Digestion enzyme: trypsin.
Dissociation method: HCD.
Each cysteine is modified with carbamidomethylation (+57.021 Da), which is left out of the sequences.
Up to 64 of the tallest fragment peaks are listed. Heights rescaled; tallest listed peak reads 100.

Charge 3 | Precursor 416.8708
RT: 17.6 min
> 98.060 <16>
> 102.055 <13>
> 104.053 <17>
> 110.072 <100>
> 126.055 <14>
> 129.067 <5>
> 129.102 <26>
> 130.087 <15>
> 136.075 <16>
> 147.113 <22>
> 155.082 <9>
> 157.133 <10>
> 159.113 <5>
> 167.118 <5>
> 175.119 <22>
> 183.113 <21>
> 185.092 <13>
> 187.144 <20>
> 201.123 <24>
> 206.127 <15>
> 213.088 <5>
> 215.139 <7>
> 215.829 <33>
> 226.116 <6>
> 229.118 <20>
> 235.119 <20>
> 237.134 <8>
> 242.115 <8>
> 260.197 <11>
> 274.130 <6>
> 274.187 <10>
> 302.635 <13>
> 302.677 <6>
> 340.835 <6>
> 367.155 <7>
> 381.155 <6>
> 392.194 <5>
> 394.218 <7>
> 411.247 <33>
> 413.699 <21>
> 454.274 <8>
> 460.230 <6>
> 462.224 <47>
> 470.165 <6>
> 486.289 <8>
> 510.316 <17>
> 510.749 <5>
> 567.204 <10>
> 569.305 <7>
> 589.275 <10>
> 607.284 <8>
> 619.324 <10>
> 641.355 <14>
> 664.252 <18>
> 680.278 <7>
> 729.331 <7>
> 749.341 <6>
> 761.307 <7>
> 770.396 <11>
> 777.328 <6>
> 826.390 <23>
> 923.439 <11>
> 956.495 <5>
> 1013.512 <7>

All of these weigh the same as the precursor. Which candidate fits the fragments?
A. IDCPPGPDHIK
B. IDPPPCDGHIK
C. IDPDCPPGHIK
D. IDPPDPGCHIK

Option B.

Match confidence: 99%
Peak labels:
110.072  imm. H
462.224  y(8)++
129.102  y(1)-H2O
201.123  a(2)
826.390  y(7)
147.113  y(1)
413.699  y(7)++
229.118  b(2)
664.252  internal PPCDGH
130.087  y(1)-NH3
260.197  y(2)
923.439  y(8)
454.274  y(4)
680.278  internal PCDGHI
729.331  y(6)
569.305  y(5)
777.328  b(7)-H2O
340.835  y(9)+++
510.749  y(9)++